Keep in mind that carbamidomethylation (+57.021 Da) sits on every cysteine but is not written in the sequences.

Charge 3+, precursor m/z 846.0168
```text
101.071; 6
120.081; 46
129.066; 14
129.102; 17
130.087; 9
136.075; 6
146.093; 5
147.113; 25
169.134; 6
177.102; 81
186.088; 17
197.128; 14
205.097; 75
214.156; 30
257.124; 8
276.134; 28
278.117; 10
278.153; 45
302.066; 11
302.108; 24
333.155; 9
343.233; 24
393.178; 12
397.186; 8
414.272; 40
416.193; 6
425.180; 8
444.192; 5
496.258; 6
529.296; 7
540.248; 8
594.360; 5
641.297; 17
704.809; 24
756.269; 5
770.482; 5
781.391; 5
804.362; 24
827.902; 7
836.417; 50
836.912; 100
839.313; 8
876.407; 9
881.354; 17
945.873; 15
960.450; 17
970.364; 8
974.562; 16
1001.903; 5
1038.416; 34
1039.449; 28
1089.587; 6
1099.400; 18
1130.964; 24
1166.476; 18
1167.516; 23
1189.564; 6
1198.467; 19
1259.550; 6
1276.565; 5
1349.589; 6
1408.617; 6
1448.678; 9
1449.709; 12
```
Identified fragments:
101.071 imm(Q)
120.081 imm(F)
129.066 internal-AG
129.102 y1-H2O
130.087 y1-NH3
136.075 imm(Y)
147.113 y1
177.102 a2
186.088 internal-GQ
205.097 b2
257.124 internal-AGQ
276.134 b3
278.153 y2
333.155 b4
393.178 y3
444.192 b5-NH3
540.248 y4
641.297 y5
804.362 y6
881.354 y14^2+
945.873 y15^2+
960.450 y8
1038.416 y17^2+
1130.964 y19^2+
1166.476 y20^2+
1189.564 y10
1349.589 y11
Call: GFAGQGQEDCHCTQGVYTFDMK
Reliability: very strong
Formula: C106H154N30O37S3; Monoisotopic mass: 2535.0253 Da; Mass error: +1.3 ppm; Bond coverage: 15 of 21; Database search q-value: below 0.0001; Precursor neutral mass: 2535.029 Da
Probably co-isolated: QIDDEDGFKLDAPVK, charge 2, m/z 845.42; its peaks: y3 343.233, y4 414.272, y5 529.296, y7 770.482, y9 974.562, y10 1089.587, b11 1276.565

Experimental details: Species sampled: Arabidopsis thaliana. Sample details: strain: Columbia-0; genotype: wild type. For digestion, trypsin was used. Fragmentation was carried out by HCD, with Q Exactive HF as the instrument.